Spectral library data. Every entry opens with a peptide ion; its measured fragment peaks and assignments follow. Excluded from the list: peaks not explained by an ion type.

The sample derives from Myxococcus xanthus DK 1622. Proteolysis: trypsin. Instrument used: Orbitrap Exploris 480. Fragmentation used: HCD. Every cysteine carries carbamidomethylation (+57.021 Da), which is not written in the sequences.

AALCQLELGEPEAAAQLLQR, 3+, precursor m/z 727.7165
256.167 ... 0.070 "b3"
289.095 ... 0.072 "internal-CQ"
298.140 ... 0.279 "internal-PEA"
303.177 ... 0.204 "y2"
356.217 ... 0.025 "internal-LEL"
369.175 ... 0.106 "internal-PEAA"
371.194 ... 0.033 "internal-QLE"
402.182 ... 0.080 "internal-LCQ"
413.166 ... 0.036 "internal-GEPE"
416.261 ... 0.216 "y3"
440.213 ... 0.069 "internal-PEAAA"
484.279 ... 0.042 "internal-QLEL"
529.346 ... 0.253 "y4"
539.804 ... 0.087 "y10-H2O++"
544.256 ... 0.074 "b5"
548.809 ... 1.000 "y10++"
568.271 ... 0.063 "internal-PEAAAQ"
657.401 ... 0.266 "y5"
786.382 ... 0.236 "b7"
799.479 ... 0.469 "y7"
870.516 ... 0.549 "y8"
899.463 ... 0.163 "b8"
956.482 ... 0.130 "b9"
999.560 ... 0.224 "y9"
1067.522 ... 0.051 "b10-H2O"
1078.605 ... 0.043 "y10-H2O"
1085.529 ... 0.335 "b10"
1096.611 ... 0.560 "y10"
ID confidence: 0.99

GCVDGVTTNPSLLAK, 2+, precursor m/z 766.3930
272.123 ... 0.080 "internal-VDG"
299.137 ... 0.032 "internal-NPS"
317.127 ... 0.147 "b3"
331.235 ... 0.130 "y3"
375.133 ... 0.037 "internal-CVD"
412.221 ... 0.029 "internal-NPSL"
432.153 ... 0.122 "b4"
444.316 ... 0.042 "y4"
471.167 ... 0.035 "b5-H2O"
489.172 ... 0.076 "b5"
560.251 ... 0.110 "a6"
570.233 ... 0.047 "b6-H2O"
588.245 ... 0.110 "b6"
628.404 ... 0.370 "y6"
757.389 ... 0.030 "p-H2O++"
757.889 ... 0.040 "p-H2O++ M+1"
843.495 ... 0.270 "y8"
944.542 ... 1.000 "y9"
1043.611 ... 0.132 "y10"
1100.634 ... 0.339 "y11"
1197.650 ... 0.044 "y12-H2O"
1215.659 ... 0.545 "y12"
1314.729 ... 0.160 "y13"
ID confidence: 0.99

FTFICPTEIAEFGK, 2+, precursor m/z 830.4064
261.161 ... 0.056 "internal-FI"
274.122 ... 0.067 "internal-IC"
351.206 ... 0.105 "y3"
362.210 ... 0.044 "internal-TFI"
378.182 ... 0.720 "b3-H2O"
396.192 ... 0.241 "b3"
421.193 ... 0.116 "internal-FIC"
462.236 ... 0.023 "y4-H2O"
480.245 ... 0.083 "y4"
481.285 ... 0.154 "a4"
488.178 ... 0.040 "internal-CPTE"
496.261 ... 0.029 "y9++"
509.278 ... 0.096 "b4"
512.273 ... 0.061 "internal-PTEIA"
551.285 ... 0.160 "y5"
567.267 ... 0.043 "y10-H2O++"
576.275 ... 0.144 "y10++"
624.300 ... 0.023 "y11-NH3++"
641.318 ... 0.079 "a5"
664.366 ... 0.085 "y6"
669.311 ... 0.032 "b5"
793.413 ... 0.064 "y7"
821.401 ... 0.027 "p-H2O++"
894.455 ... 0.082 "y8"
973.496 ... 0.064 "y9-H2O"
991.511 ... 1.000 "y9"
1133.529 ... 0.044 "y10-H2O"
1134.526 ... 0.080 "y10-NH3"
1151.542 ... 0.846 "y10"
1264.624 ... 0.210 "y11"
1411.697 ... 0.091 "y12"
1412.711 ... 0.103 "y12 M+1"
ID confidence: 0.99